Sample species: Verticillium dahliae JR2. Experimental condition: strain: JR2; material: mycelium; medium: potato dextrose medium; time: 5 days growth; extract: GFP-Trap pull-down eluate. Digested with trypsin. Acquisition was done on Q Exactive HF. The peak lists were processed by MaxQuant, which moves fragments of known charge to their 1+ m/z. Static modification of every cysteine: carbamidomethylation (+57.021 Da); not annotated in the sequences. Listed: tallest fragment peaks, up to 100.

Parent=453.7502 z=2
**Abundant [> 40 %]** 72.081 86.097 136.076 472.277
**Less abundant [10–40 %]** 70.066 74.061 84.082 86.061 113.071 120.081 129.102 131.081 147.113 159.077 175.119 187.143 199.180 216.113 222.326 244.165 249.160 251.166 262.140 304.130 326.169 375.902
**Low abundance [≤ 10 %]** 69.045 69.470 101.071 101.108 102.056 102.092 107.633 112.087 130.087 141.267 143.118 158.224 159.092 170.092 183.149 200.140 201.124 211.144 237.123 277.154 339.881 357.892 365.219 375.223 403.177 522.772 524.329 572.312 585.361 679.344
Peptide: GTYLPLDK (high, 99%)
Molecular formula: C42H67N9O13; Error: +0.0 ppm; Matched intensity: 58%; Bonds covered: 6 of 7; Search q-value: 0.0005; Source protein: Cupin type-2 domain-containing protein (BJF96_g7745, A0A2J8BW10); Taxon: Verticillium dahliae; Neutral mass: 905.486 Da; Residues whose order the peaks leave open: G1-T2
Assigned peaks:
ion	m/z
immonium P	70.066
immonium T	74.061
immonium K-NH3	84.082
immonium L/I	86.097
immonium K	101.108
y1-H2O	129.102
y1-NH3	130.087
a2	131.081
immonium Y	136.076
y1	147.113
b2	159.077
int(LP-CO)	183.149
int(LP)	211.144
int(YL-CO)	249.160
y2	262.140
int(YL)	277.154
b3-H2O	304.130
int(PLD)	326.169
y3	375.223
y4	472.277
y5	585.361